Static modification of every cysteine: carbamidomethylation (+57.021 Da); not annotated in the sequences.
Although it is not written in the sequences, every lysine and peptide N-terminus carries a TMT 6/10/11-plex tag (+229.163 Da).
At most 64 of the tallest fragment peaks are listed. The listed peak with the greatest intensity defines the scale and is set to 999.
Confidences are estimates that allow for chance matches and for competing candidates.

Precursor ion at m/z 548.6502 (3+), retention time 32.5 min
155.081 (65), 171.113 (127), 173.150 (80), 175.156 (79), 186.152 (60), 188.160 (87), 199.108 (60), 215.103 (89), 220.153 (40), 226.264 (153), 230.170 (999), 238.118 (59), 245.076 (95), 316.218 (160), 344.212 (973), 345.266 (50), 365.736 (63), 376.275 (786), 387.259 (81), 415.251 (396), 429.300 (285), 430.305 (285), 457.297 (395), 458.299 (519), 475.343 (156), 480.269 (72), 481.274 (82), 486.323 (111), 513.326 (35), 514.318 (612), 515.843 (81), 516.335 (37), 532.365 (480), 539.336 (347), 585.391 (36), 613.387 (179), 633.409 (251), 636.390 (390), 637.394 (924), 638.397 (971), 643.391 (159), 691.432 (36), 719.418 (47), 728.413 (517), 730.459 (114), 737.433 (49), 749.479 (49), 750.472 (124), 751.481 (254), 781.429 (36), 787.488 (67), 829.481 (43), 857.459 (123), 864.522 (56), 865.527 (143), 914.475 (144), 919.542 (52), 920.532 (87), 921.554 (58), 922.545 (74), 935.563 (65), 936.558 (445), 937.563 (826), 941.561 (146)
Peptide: GGAVVDEGPTGVK
Estimated confidence: very strong, 99%
Other candidates: none close
PTMs: only the fixed ones
Molecular formula: C66[13C]8H124N16[15N]2O23
Share of listed intensity explained: 43%
Bonds covered: 11 of 12
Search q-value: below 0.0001
Source protein: Monocarboxylate transporter 4 (SLC16A3, O15427)
Residues: 2-14
Species: Homo sapiens
Stretches of unproven order: G1-G2
Fragment assignments:
* 230.17 = cleaved tag
* 316.22 = a2
* 344.21 = b2
* 365.74 = y5^2
* 376.28 = y1
* 387.26 = a3
* 415.25 = b3
* 475.34 = y2
* 486.32 = a4
* 514.32 = b4
* 532.37 = y3
* 585.39 = a5
* 613.39 = b5
* 633.41 = y4
* 728.41 = b6
* 730.46 = y5
* 787.49 = y6
* 857.46 = b7
* 914.48 = b8

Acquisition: Organism(s): Homo sapiens. Sample details: strain: SaOS-2; material: osteosarcoma cells; tmt mix: MST4 overexpression and empty vector control, three replicates each. The peptides come from proteins digested with trypsin. Setup: Orbitrap Fusion, HCD.